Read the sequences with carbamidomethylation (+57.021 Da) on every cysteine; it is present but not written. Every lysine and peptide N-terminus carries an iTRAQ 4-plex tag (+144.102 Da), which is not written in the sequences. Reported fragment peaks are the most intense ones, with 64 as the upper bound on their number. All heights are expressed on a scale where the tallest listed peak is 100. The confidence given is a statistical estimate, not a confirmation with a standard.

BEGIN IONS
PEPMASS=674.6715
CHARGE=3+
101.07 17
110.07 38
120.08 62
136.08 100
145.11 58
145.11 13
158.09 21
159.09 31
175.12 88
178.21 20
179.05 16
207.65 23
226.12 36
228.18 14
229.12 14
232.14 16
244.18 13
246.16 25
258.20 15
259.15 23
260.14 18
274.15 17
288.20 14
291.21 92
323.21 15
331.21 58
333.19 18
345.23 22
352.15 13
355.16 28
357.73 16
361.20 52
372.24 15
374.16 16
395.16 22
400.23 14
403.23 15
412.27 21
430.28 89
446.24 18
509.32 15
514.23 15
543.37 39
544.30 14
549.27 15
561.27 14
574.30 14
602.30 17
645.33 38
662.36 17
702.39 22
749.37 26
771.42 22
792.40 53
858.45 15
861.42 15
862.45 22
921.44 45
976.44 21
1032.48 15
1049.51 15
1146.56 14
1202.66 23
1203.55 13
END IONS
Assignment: LSPPYSSPQEFAQDVGR, 99%
Mods: only the fixed ones | Theoretical neutral mass: 2020.9976 Da | Matched intensity: 44% | Bonds covered: 13 of 16 | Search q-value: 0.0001 | Protein match: Transcription intermediary factor 1-beta (Trim28, Q62318) | Precursor neutral mass: 2020.993 Da | Order not fixed by the main ion series: P3-Y5
Labelled peaks: 136.08 (immonium Y) | 175.12 (y1) | 120.08 (immonium F) | 145.11 (tag ion) | 331.21 (y3) | 792.40 (y7) | 921.44 (y8) | 645.33 (y6) | 355.16 (int. PQE) | 702.39 (b5) | 771.42 (b6-H2O) | 345.23 (b2) | 158.09 (y1-NH3) | 446.24 (y4) | 101.07 (immonium Q) | 232.14 (y2) | 258.20 (b1) | 1032.48 (y9-NH3) | 1049.51 (y9) | 858.45 (b7-H2O) | 574.30 (y5) | 1146.56 (y10)

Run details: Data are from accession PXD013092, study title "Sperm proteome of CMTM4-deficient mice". Sample organism: Mus musculus. Recorded for this sample: material: sperm; itraq mix: Cmtm4 knockout and wild type. The digesting enzyme was trypsin. Run on Q Exactive.